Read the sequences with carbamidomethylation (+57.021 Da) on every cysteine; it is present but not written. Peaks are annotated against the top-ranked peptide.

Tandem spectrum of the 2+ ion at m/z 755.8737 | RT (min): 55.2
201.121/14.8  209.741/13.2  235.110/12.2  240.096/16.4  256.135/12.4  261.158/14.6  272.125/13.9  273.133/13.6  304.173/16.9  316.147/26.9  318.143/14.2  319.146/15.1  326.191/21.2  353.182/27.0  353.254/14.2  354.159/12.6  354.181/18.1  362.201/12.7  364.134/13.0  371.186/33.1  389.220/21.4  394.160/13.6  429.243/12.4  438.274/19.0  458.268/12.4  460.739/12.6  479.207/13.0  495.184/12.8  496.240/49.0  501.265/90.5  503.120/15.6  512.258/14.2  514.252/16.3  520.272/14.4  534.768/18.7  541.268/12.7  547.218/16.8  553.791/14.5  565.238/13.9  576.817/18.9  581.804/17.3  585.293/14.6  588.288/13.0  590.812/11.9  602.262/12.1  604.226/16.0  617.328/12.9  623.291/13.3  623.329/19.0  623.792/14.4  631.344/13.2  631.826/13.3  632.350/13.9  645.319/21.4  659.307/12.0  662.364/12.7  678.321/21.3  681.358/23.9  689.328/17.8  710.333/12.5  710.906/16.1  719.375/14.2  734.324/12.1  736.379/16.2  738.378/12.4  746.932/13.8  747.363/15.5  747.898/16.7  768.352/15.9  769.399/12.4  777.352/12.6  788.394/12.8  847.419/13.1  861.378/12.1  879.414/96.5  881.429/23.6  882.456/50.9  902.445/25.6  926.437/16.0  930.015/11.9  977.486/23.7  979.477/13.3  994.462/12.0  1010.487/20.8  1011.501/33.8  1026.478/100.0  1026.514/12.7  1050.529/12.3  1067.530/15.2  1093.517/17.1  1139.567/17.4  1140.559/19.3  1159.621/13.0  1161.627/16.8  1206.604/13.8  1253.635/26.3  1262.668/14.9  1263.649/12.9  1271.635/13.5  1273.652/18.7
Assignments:
m/z 501.265: y5
m/z 514.252: b5
m/z 847.419: b8
m/z 1010.487: b9
m/z 1206.604: b11
m/z 979.477: y9-H2O
m/z 1050.529: y10-H2O
m/z 496.240: b5-H2O
m/z 659.307: b6-H2O
m/z 747.363: precursor-NH3 2+
Best candidate: EIAEAYLGYPVTNA, probability 50% or something unlisted, probability 50%
Neutral mass: 1509.733 Da

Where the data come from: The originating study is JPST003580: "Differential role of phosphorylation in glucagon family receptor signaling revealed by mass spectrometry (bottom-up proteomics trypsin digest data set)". Sampled organism(s): Homo sapiens. The sample: strain: FreeStyle 293-F; material: cells; treatment: glucagon (1-29); dose: 1 µM; time: 10 min. Peptides were generated by digestion with trypsin.